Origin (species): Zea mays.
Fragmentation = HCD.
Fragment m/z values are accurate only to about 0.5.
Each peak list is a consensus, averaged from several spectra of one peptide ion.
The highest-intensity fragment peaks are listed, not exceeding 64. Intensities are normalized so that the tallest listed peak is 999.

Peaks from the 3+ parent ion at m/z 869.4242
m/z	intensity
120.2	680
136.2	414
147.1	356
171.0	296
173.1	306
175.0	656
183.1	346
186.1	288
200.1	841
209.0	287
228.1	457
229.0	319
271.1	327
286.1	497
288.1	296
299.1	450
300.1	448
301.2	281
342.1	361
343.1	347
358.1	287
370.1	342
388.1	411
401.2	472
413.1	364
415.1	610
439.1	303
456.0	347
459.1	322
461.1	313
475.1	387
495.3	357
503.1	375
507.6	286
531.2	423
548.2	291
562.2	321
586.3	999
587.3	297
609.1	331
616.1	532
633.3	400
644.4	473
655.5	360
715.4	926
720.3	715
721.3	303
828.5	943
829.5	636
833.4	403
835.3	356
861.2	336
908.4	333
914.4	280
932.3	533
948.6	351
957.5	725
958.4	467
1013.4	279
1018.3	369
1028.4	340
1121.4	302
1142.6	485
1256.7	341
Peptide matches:
#1 SSEEEVEAAVATFNNAELEGQLIR | secure, 99%
Calculated mass: 2605.2508 Da
Intensity explained: 38%
Interpreted peaks:
F immonium: 120.2
b2 or y1: 175.0
y2: 288.1
y6^2: 358.1
y3: 401.2
b5: 562.2
y5: 586.3
y5+i: 587.3
y6: 715.4
y7: 828.5
y7+i: 829.5
b8: 861.2
b9-H2O: 914.4
b9: 932.3
y8: 957.5
y8+i: 958.4
b10-H2O: 1013.4
y9: 1028.4
y10: 1142.6
y11: 1256.7